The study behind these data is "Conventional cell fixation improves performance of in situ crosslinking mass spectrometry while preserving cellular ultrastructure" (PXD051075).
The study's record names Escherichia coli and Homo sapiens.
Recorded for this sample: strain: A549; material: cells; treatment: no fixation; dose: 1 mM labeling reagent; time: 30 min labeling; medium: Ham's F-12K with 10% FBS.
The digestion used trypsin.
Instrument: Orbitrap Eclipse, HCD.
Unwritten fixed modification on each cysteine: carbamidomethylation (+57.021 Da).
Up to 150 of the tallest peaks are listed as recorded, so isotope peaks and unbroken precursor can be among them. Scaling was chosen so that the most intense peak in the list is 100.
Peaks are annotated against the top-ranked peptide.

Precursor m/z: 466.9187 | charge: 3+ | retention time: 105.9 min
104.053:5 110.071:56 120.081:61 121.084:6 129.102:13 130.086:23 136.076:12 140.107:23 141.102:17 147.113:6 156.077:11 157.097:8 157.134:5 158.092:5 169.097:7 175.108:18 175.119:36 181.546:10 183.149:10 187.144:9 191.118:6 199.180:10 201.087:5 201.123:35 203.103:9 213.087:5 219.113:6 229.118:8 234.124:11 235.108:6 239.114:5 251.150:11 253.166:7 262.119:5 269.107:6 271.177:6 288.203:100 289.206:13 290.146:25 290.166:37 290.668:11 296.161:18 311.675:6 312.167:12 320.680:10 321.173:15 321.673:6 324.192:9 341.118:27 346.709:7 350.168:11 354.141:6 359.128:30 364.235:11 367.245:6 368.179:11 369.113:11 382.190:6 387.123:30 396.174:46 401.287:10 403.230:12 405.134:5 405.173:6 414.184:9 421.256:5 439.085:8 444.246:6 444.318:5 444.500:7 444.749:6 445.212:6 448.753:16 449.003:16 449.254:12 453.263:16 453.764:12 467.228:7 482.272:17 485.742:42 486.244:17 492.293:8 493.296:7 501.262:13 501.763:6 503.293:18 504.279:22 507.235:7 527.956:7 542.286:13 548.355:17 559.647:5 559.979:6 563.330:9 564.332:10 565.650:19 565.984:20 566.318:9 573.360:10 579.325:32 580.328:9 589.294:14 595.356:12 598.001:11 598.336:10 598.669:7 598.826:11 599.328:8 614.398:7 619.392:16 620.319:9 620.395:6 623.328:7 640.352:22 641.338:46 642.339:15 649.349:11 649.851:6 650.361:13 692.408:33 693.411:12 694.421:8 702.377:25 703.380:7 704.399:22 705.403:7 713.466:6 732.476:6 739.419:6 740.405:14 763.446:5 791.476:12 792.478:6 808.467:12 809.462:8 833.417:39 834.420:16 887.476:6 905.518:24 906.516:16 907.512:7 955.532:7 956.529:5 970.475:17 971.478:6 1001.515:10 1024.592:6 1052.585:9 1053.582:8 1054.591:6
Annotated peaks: 175.12: y1 | 290.15: y2 | 405.17: y3 | 589.29: y4 | 702.38: y5 | 833.42: y6 | 970.48: y7 | 485.74: y7(2+) | 542.29: y8(2+) | 598.83: y9(2+) | 649.35: y10(2+) | 203.10: b2 | 158.09: y1-NH3 | 175.11: a2 | 364.24: internal LLH | 382.19: internal LHM | 104.05: imm M | 110.07: imm H | 486.24: y7(2+) 13C | 599.33: y9(2+) 13C | 649.85: y10(2+) 13C | 703.38: y5 13C | 834.42: y6 13C | 971.48: y7 13C
Leading candidate: TTLLHMLK(prop)DDR [probable]
Formula: C60H103N17O19S
Calculated mass: 1397.7337 Da
Matched intensity: 20%
Cleavages seen: 10 of 10
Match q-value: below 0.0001
Precursor neutral mass: 1397.734 Da